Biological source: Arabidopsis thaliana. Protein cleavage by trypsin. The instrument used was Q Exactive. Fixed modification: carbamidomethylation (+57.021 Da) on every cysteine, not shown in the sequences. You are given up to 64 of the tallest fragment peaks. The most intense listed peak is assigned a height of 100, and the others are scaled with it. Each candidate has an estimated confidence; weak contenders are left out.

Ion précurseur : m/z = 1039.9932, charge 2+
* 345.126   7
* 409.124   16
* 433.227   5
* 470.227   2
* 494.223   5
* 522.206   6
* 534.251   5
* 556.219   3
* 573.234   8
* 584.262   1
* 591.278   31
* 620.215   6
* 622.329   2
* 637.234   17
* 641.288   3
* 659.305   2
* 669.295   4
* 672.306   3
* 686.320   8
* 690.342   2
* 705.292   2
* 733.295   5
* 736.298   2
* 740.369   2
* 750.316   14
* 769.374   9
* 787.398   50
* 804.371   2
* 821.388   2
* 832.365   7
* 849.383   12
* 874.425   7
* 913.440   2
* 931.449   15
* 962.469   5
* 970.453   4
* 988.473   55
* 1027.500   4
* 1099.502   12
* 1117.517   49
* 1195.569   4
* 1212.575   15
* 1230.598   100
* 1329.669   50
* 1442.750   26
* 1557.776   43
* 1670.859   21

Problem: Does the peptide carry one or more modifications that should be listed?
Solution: Yes, record oxidation on M1 and oxidation on M3.

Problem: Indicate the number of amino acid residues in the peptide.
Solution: Number of residues: 20.

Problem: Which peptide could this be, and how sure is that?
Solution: M(ox)NM(ox)LDLVLEGGSPVGTDNGK (confident)

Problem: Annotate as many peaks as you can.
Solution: 345.126 b_3-CH4SO+, 409.124 b_3+, 470.227 int(PVGTD), 522.206 b_4+, 534.251 y_5+, 573.234 b_5-CH4SO+, 591.278 y_6+, 637.234 b_5+, 686.320 b_6-CH4SO+, 690.342 y_7+, 733.295 b_6-NH3+, 750.316 b_6+, 769.374 y_8-H2O+, 787.398 y_8+, 821.388 a_7+, 832.365 b_7-NH3+, 849.383 b_7+, 874.425 y_9+, 913.440 y_10-H2O+, 931.449 y_10+, 962.469 b_8+, 970.453 y_11-H2O+, 988.473 y_11+, 1099.502 y_12-H2O+, 1117.517 y_12+, 1212.575 y_13-H2O+, 1230.598 y_13+, 1329.669 y_14+, 1442.750 y_15+, 1557.776 y_16+, 1670.859 y_17+

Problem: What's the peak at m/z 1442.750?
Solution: Peak at m/z 1442.750, assigned y_15+: the last 15 residues (LVLEGGSPVGTDNGK), charge 1+.

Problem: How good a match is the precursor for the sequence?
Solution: The m/z should be 1039.9903 in theory, so the error is +2.8 ppm.

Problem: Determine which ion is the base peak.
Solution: That's y_13+ at m/z 1230.598, in other words the last 13 residues (LEGGSPVGTDNGK), charge 1+.